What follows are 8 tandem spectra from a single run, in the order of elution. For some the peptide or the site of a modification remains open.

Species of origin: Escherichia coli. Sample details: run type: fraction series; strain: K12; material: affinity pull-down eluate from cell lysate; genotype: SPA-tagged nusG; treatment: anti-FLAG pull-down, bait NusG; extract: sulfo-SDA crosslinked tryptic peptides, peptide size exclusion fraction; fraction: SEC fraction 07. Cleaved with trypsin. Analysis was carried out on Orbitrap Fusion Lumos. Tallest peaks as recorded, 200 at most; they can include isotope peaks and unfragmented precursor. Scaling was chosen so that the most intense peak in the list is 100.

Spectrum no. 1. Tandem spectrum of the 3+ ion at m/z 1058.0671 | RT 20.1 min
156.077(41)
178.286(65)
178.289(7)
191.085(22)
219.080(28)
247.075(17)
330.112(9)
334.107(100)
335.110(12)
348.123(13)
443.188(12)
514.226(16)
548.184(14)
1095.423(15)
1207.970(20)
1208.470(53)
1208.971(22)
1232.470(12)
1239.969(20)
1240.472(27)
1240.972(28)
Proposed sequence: SMDMTQPEGEHSAHEGMEGM(+15.99)DMSHAESAH
Match confidence: 20%
Runners-up: SMDMTQPEGEHSAHEGMEGMDM(+15.99)SHAESAH, 20%; SMDMTQPEGEHSAHEGM(+15.99)EGMDMSHAESAH, 20%
Assigned peaks under the best match: y1 at 156.08, a2 at 191.09, b2 at 219.08, int MD at 247.08, int DMT-H2O at 330.11, b3 at 334.11, b3 13C at 335.11, int DMT at 348.12, y4 at 443.19, y5 at 514.23, b5-H2O at 548.18, y23-CH4SO++ at 1207.97, y23-CH4SO++ 13C at 1208.47, y23-CH4SO++ 13C2 at 1208.97, y23++ at 1239.97, y23++ 13C at 1240.47, y23++ 13C2 at 1240.97

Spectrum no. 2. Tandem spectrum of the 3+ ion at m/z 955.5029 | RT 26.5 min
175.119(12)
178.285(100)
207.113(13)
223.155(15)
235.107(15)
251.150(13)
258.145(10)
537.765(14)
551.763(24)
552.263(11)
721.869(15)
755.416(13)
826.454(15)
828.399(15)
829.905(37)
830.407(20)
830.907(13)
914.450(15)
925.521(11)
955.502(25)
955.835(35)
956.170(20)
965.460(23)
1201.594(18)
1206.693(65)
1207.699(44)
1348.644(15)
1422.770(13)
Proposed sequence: ERYELHHHVQITDPAIVAAATLSHR
Match confidence: 90%
Assigned peaks: y1 at 175.12, int LH-CO at 223.16, int LH at 251.15, b8++ at 551.76, b8++ 13C at 552.26, b11++ at 721.87, y7 at 755.42, y8 at 826.45, b6 at 828.40, b13++ at 829.91, b13++ 13C at 830.41, b13++ 13C2 at 830.91, y9 at 925.52, precursor+++ at 955.50, precursor+++ 13C at 955.84, precursor+++ 13C2 at 956.17, b7 at 965.46, b9 at 1201.59, y12 at 1206.69, y12 13C at 1207.70, y14 at 1422.77

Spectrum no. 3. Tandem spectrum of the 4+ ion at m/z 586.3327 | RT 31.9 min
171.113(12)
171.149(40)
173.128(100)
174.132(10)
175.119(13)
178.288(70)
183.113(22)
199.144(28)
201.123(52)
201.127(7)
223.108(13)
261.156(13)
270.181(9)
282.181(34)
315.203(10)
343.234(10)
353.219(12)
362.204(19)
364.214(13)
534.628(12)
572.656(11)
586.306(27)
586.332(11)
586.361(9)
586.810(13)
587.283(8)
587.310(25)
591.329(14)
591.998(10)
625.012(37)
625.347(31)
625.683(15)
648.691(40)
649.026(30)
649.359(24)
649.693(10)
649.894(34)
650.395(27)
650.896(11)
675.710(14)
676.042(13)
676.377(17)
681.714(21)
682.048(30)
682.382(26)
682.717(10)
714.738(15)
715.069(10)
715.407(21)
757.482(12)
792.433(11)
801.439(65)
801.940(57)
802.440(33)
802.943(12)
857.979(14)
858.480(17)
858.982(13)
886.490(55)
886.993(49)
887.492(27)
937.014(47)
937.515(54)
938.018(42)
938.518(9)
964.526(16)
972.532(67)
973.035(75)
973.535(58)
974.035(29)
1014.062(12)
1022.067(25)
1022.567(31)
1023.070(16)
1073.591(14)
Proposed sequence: VTVVATGIGMDKRPEITLVTNK
Match confidence: 90%
Assigned peaks: int VA at 171.11, int VV-CO at 171.15, a2 at 173.13, a2 13C at 174.13, b2-H2O at 183.11, int VV at 199.14, b2 at 201.12, y2 at 261.16, int VVA at 270.18, b3-H2O at 282.18, y3 at 362.20, y14+++ at 534.63, precursor++++ at 586.33, y16+++ at 591.33, y17+++ at 625.01, y17+++ 13C at 625.35, y17+++ 13C2 at 625.68, y18+++ at 648.69, y18+++ 13C at 649.03, y18+++ 13C2 at 649.36, y18+++ 13C3 at 649.69, y11++ at 649.89, y11++ 13C at 650.40, y11++ 13C2 at 650.90, y19+++ at 681.71, y19+++ 13C at 682.05, y19+++ 13C2 at 682.38, y19+++ 13C3 at 682.72, y20+++ at 714.74, y20+++ 13C at 715.07, y20+++ 13C2 at 715.41, y14-H2O++ at 792.43, y14++ at 801.44, y14++ 13C at 801.94, y14++ 13C2 at 802.44, y14++ 13C3 at 802.94, y15++ at 857.98, y15++ 13C at 858.48, y15++ 13C2 at 858.98, y16++ at 886.49, y16++ 13C at 886.99, y16++ 13C2 at 887.49, y17++ at 937.01, y17++ 13C at 937.52, y17++ 13C2 at 938.02, y17++ 13C3 at 938.52, y18++ at 972.53, y18++ 13C at 973.04, y18++ 13C2 at 973.54, y18++ 13C3 at 974.04, y19++ at 1022.07, y19++ 13C at 1022.57, y19++ 13C2 at 1023.07

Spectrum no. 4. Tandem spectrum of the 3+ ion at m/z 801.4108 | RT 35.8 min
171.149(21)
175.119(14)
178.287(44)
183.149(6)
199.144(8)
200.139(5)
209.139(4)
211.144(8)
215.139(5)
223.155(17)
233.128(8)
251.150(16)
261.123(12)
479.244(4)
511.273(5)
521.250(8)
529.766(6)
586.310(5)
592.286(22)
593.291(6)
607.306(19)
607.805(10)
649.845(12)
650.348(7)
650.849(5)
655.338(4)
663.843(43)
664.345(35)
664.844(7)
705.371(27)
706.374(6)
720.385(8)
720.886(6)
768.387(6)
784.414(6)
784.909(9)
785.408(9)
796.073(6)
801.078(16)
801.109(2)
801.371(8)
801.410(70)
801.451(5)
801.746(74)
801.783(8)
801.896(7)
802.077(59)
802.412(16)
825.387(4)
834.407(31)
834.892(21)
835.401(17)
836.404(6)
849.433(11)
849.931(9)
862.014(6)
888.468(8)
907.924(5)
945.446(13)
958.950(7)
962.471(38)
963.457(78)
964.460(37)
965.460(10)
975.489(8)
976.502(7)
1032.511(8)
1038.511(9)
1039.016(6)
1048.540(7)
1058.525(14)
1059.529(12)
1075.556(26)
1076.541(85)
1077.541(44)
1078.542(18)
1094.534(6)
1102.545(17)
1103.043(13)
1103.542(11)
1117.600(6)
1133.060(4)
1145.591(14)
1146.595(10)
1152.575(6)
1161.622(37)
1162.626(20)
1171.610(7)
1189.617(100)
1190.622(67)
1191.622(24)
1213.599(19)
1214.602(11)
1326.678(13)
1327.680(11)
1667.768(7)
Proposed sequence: not identified

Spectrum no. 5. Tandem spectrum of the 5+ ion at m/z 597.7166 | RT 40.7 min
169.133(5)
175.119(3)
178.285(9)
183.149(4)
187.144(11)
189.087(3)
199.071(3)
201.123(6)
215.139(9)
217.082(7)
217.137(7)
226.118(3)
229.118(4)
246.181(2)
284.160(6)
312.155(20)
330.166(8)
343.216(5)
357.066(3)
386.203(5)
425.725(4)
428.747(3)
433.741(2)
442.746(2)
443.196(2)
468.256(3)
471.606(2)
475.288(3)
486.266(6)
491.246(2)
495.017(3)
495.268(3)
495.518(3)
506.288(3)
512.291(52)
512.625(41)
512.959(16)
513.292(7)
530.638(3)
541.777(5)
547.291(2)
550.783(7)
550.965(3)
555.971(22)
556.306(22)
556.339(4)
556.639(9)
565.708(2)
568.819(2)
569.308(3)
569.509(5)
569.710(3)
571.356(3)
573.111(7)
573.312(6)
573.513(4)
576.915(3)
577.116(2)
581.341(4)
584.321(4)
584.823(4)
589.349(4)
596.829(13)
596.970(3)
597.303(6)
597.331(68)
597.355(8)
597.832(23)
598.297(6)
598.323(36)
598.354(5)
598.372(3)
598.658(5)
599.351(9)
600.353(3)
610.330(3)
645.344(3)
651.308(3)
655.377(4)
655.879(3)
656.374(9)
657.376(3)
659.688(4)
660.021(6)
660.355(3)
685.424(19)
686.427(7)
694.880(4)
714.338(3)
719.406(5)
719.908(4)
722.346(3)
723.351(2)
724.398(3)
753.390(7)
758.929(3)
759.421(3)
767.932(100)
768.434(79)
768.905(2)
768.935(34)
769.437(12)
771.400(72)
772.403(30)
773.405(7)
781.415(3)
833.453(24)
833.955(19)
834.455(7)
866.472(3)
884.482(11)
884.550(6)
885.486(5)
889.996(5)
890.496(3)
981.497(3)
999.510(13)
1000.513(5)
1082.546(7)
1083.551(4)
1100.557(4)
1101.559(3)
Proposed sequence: ERLSLGDLDTLMPQDM(+15.99)INAK(+42.01)PISAAVK
Match confidence: 45%
Runners-up: ERLSLGDLDTLM(+15.99)PQDMINAK(+42.01)PISAAVK, 40%
Assigned peaks under the best match: y2 at 246.18, int LDT-H2O at 312.16, int LDT at 330.17, y7++ at 343.22, b7++ at 386.20, b8-H2O++ at 433.74, b8++ at 442.75, b4-H2O at 468.26, y5 at 475.29, b4 at 486.27, y10-NH3++ at 512.29, b10-H2O++ at 541.78, b10++ at 550.78, a5 at 571.36, b5-H2O at 581.34, b5 at 599.35, b5 13C at 600.35, b6 at 656.37, b6 13C at 657.38, y7 at 685.42, y7 13C at 686.43, b7-H2O at 753.39, b7 at 771.40, b7 13C at 772.40, b7 13C2 at 773.41, b8-H2O at 866.47, b8 at 884.48, b8 13C at 885.49, b9-H2O at 981.50, b9 at 999.51, b9 13C at 1000.51, b10-H2O at 1082.55, b10-H2O 13C at 1083.55, b10 at 1100.56, b10 13C at 1101.56

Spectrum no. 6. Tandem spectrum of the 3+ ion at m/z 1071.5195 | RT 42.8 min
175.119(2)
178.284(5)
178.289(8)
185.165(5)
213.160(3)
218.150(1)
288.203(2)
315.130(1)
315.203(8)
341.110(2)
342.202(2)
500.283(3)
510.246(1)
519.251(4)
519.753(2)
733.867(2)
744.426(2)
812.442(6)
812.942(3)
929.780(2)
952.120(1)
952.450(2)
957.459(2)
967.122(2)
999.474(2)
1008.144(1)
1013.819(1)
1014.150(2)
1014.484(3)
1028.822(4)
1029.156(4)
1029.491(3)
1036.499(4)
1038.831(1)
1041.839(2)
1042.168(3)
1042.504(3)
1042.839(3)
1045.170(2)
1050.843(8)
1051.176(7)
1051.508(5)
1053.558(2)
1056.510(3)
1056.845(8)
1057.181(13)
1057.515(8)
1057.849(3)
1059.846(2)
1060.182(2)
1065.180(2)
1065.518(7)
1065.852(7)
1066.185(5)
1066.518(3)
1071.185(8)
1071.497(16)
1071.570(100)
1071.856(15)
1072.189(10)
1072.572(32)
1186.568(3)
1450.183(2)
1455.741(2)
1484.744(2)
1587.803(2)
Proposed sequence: no reliable match

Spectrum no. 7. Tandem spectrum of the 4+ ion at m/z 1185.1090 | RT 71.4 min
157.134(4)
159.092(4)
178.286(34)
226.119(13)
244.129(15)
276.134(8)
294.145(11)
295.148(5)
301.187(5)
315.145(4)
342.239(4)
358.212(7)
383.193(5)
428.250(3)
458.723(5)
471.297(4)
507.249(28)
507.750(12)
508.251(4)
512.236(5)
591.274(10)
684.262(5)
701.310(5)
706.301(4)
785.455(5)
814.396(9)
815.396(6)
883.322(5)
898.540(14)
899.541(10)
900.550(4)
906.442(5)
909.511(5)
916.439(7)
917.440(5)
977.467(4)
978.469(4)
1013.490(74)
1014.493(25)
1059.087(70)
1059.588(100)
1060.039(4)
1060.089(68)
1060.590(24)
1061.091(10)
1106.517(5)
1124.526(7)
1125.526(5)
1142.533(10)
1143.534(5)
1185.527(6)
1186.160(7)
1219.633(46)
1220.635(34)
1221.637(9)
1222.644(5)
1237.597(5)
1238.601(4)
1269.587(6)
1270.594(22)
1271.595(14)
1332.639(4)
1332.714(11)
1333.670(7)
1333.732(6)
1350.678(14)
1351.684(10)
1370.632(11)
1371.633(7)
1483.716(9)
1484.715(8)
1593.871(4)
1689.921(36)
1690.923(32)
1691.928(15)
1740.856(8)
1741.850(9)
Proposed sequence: no confident match

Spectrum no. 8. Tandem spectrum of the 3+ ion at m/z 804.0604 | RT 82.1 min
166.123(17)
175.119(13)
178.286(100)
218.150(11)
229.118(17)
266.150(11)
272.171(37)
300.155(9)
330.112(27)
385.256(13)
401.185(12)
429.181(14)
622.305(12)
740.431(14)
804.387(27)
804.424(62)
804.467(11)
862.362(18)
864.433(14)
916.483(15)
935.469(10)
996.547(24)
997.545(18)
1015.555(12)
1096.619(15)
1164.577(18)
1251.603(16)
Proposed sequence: EAM(+15.99)VASDAALLASGTAALEC(+57.02)MLAK
Match confidence: 90%
Assigned peaks: y3++ at 166.12, y2 at 218.15, b3-H2O at 330.11, b4-H2O at 429.18, y5 at 622.31, b9 at 862.36, y7 at 864.43, y8 at 935.47, y11 at 1164.58, y12 at 1251.60